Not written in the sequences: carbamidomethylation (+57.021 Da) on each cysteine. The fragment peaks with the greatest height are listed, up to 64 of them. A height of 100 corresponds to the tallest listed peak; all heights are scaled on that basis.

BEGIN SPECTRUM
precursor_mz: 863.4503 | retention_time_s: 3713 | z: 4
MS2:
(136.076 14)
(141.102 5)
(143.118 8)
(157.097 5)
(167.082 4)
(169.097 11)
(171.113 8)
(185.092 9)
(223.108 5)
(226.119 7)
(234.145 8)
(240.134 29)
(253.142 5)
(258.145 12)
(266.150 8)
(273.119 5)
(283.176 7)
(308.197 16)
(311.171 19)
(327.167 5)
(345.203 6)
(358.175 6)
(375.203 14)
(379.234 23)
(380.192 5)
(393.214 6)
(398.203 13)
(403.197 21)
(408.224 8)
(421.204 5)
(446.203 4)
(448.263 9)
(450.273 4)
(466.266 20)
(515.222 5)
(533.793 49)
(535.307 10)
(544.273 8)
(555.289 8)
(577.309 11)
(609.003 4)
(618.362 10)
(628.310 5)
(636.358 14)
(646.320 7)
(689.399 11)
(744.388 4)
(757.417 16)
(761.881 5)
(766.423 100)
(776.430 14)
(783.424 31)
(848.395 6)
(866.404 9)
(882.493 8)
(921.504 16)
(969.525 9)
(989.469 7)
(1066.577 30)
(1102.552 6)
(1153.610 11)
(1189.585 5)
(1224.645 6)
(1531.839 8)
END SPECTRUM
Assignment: GLSYPQGYSLASGQLSPAAAPPLASPSVFTSTLSK (0.90)
PTMs: none | Formula: C156H244N38O50 | Calculated monoisotopic mass: 3449.7719 Da | Mass error: +0.1 ppm | Intensity explained: 79% | Bonds covered: 16 of 34 | From protein: Rho GTPase-activating protein 44 (ARHGAP44, Q17R89) | Position in protein: 691-725 | Protein's organism: Homo sapiens | Residues the ladder does not order: G1-L2, P5-Q6, G7-Y8, S9-S16, P17-A20, P21-L23, S31-L33, S34-K35
Explained peaks:
136.076 → imm(Y)
141.102 → int(PA-CO)
143.118 → a2
157.097 → int(SP-CO)
167.082 → int(SP-H2O)
169.097 → int(PA)
171.113 → b2
185.092 → int(SP)
226.119 → int(PQ)
234.145 → y2
240.134 → b3-H2O
258.145 → b3
266.150 → int(APP)
273.119 → int(SGQ)
308.197 → int(PPL)
311.171 → int(PAAA)
327.167 → int(SPAA)
379.234 → int(APPL)
393.214 → a4
403.197 → b4-H2O
408.224 → int(PAAAP)
421.204 → b4
446.203 → int(YPQG)
466.266 → int(PPLAS)
533.793 → y10²⁺
535.307 → y5
577.309 → y11²⁺
628.310 → b6-H2O
636.358 → y6
646.320 → b6
757.417 → y15-H2O²⁺
766.423 → y15²⁺
783.424 → y7
848.395 → b8-H2O
866.404 → b8
882.493 → y8
921.504 → y19²⁺
969.525 → y9
1066.577 → y10
1153.610 → y11
1224.645 → y12
1531.839 → y15

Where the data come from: Species sampled: Homo sapiens. Fragmentation: HCD.